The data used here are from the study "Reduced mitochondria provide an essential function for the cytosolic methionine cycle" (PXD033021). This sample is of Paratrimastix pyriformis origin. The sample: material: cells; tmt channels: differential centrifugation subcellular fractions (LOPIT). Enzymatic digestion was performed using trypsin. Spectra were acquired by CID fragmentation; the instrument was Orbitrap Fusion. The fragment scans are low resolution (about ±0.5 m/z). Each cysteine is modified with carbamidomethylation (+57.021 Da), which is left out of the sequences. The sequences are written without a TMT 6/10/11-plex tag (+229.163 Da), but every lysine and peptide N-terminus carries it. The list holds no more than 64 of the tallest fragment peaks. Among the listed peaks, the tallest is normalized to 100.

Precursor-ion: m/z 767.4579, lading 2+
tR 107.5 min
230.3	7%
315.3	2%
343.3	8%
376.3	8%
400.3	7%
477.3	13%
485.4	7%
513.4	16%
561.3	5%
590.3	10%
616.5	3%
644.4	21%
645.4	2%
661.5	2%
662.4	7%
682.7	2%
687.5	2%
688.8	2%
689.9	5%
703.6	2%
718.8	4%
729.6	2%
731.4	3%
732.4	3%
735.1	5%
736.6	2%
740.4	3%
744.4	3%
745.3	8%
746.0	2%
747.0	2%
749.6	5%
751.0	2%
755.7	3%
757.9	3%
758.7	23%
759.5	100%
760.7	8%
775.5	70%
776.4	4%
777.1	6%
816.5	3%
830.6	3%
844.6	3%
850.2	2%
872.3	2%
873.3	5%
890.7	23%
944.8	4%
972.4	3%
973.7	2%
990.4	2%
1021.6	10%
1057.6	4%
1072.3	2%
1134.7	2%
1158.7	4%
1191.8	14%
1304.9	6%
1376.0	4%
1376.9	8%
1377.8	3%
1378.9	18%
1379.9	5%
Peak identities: 315.3 -> a1; 343.3 -> b1; 376.3 -> y1; 400.3 -> b2; 477.3 -> y2; 485.4 -> a3; 513.4 -> b3; 590.3 -> y3; 616.5 -> a4; 644.4 -> b4; 645.4 -> b4 isotope; 758.7 -> precursor-H2O++; 759.5 -> b5; 760.7 -> b5 isotope; 775.5 -> y5; 776.4 -> y5 isotope; 816.5 -> b6; 890.7 -> y6; 1021.6 -> y7; 1057.6 -> b8; 1134.7 -> y8; 1158.7 -> b9; 1191.8 -> y9
Top hit: IGLMN(+0.98)GQITK
Estimated probability: 98%
Modifications: deamidation on N5
Elemental formula: C62[13C]8H122N14[15N]2O19S
Intensity explained: 69%
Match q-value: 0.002
Source protein: Dynein heavy chain 8 (PAPYR_5947, A0ABQ8ULL9)
Protein positions: 3522-3531
Organism: Paratrimastix pyriformis
Neutral mass: 1532.901 Da
Order taken from the database: none